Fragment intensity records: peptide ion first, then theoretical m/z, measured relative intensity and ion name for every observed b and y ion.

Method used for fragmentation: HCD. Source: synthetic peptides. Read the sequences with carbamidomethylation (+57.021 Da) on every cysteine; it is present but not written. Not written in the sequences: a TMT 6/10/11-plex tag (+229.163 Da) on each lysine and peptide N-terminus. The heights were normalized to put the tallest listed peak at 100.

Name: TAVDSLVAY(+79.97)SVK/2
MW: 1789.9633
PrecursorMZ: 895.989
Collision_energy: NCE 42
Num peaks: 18
331.218 54 b1
376.276 97 y1
402.255 76 b2
475.344 21 y2
501.323 35 b3
562.376 34 y3
616.350 100 b4
703.382 63 b5
805.406 14 y4
816.466 51 b6
876.443 21 y5
915.535 34 b7
975.511 11 y6
986.572 19 b8
1088.595 4 y7
1175.627 7 y8
1229.602 3 b9
1290.654 3 y9

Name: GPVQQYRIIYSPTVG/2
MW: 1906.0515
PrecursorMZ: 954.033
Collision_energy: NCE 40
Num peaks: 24
175.108 12 y2
276.155 11 y3
287.192 96 b1
373.208 31 y4
384.244 15 b2
460.240 8 y5
483.313 74 b3
529.801 100 b7++
586.343 32 b8++
611.371 98 b4
642.885 40 b9++
724.417 21 b10++
739.430 95 b5
767.933 18 b11++
816.459 6 b12++
866.983 17 b13++
902.493 42 b6
916.517 9 b14++
1005.573 11 y9
1058.594 8 b7
1168.636 12 y10
1424.753 9 y12
1620.874 16 y14
1732.958 7 b13

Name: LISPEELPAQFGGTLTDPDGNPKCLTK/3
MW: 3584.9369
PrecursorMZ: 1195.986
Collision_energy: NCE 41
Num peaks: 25
343.254 56 b1
376.276 13 y1
456.338 48 b2
477.323 13 y2
543.370 52 b3
590.407 7 y3
602.878 29 y6++
659.899 3 y7++
688.410 25 y8++
745.924 3 y9++
750.438 19 y4
769.466 28 b5
794.450 38 y10++
851.964 2 y11++
898.508 100 b6
1011.592 54 b7
1107.696 4 y5
1108.645 4 b8
1179.682 9 b9
1204.749 30 y6
1307.741 5 b10
1318.792 2 y7
1375.813 12 y8
1490.840 2 y9
1587.893 14 y10